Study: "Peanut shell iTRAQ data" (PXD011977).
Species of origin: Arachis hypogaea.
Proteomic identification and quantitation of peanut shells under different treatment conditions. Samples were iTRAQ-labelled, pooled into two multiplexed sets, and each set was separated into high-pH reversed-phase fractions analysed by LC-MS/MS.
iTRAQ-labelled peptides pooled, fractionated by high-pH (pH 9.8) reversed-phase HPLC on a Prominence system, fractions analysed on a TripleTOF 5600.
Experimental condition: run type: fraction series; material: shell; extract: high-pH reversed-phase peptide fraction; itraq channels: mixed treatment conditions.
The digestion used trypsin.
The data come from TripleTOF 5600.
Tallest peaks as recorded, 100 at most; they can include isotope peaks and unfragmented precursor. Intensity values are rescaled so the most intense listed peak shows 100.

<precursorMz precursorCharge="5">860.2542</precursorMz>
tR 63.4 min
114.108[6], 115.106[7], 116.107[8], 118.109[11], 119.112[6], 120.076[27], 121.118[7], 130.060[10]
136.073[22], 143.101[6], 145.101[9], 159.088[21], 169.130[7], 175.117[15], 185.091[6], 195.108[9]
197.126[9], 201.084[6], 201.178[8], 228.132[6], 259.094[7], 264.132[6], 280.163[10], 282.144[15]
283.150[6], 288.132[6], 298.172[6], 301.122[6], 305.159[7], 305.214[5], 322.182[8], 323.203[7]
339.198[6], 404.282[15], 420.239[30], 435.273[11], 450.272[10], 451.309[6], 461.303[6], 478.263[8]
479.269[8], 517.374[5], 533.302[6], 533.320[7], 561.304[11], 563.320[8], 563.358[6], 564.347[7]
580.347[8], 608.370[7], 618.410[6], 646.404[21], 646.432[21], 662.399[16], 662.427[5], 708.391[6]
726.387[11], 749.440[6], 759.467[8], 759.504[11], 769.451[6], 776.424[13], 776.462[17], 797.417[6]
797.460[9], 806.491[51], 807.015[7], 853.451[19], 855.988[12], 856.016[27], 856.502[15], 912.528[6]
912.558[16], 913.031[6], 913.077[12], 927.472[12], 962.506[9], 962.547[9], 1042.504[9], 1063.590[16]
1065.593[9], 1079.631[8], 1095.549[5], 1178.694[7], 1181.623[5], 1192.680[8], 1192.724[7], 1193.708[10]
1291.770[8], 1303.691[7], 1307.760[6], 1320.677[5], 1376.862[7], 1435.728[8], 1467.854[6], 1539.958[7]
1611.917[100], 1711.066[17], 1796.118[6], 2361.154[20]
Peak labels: 114.108 reporter, 115.106 reporter, 116.107 reporter, 118.109 reporter, 119.112 reporter, 121.118 reporter, 159.088 W immonium, 175.117 y(1), 264.132 PPS-H2O internal, 282.144 PPS internal, 283.150 PPS internal 13C, 305.159 y(2)-NH3, 322.182 y(2), 420.239 b(1), 435.273 y(3), 478.263 PPSPV internal, 533.320 b(2), 563.320 y(4), 563.358 b(7)²⁺, 618.410 a(3), 646.404 b(3), 662.399 y(5), 759.504 b(4), 776.424 y(6), 797.460 b(11)-H2O²⁺, 855.988 b(12)²⁺, 912.528 b(13)²⁺, 913.031 b(13)²⁺ 13C, 962.506 y(7), 1320.677 y(10), 1611.917 b(11), 2361.154 y(20)
Best match: (+304.21)-DLLIPLRELEDVIIPPSPVTFAEDQETWNVQLFR, probability 99%
Molecular formula: C191[13C]7H310N47[15N]O58 | Matched intensity: 39% | Bond coverage: 17 of 33 | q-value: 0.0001 | Neutral mass: 4296.235 Da | Stretches of unproven order: P5-R7, E8-D11, P15-D24, Q25-T27